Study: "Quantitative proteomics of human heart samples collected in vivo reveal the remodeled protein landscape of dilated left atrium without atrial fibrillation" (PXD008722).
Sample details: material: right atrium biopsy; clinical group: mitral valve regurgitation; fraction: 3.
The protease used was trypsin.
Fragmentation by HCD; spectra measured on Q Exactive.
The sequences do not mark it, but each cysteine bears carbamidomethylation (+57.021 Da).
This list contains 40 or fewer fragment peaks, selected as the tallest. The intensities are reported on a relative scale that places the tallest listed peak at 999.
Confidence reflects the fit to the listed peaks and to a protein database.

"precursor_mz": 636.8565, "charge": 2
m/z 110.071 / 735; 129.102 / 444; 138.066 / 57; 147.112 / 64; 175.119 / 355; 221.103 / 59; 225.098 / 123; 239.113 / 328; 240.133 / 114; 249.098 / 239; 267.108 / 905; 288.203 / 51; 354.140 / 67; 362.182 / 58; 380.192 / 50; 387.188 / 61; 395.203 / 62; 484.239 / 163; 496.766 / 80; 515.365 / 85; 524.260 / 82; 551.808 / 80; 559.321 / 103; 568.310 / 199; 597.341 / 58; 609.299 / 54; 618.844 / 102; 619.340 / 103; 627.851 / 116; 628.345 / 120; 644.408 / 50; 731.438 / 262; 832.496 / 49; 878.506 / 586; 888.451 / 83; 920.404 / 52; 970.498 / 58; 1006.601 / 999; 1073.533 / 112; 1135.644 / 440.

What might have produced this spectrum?
HEKFSEVLKR
How sure: 0.99

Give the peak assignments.
| m/z | ion |
|---|---|
| 110.071 | imm(H) |
| 175.119 | y1 |
| 239.113 | a2 |
| 249.098 | b2-H2O |
| 267.108 | b2 |
| 395.203 | b3 |
| 515.365 | y4 |
| 524.260 | b4-H2O |
| 559.321 | y9-H2O^2 |
| 627.851 | parent-H2O^2 |
| 628.345 | parent-NH3^2 |
| 644.408 | y5 |
| 731.438 | y6 |
| 878.506 | y7 |
| 970.498 | b8 |
| 1006.601 | y8 |
| 1135.644 | y9 |